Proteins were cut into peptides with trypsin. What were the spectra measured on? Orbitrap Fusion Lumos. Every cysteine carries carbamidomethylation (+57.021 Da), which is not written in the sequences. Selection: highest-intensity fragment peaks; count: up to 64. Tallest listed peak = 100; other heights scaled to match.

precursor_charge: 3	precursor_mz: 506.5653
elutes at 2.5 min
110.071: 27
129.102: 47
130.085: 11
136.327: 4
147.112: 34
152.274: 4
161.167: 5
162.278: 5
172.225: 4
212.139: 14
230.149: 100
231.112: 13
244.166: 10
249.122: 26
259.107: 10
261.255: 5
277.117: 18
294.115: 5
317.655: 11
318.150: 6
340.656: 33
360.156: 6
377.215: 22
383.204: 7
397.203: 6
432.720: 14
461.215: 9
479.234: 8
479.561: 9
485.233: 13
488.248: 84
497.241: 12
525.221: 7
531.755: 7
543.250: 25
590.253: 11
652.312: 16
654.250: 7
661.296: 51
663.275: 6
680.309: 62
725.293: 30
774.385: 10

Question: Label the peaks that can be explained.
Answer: 147.112 is y_1, 525.221 is y_4, 654.250 is y_5, 725.293 is y_6, 543.250 is b_4, 680.309 is b_5, 340.656 is b_5^2, 397.203 is b_6^2, 432.720 is b_7^2, 497.241 is b_8^2, 129.102 is y_1-H2O, 130.085 is y_1-NH3, 461.215 is y_4-CH4SO, 661.296 is y_6-CH4SO, 663.275 is b_5-NH3, 652.312 is a_5, 485.233 is precursor-CH4SO^3, 110.071 is H immonium

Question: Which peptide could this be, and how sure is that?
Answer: EREQHIAECM[Oxidation]AK
Conf.: confident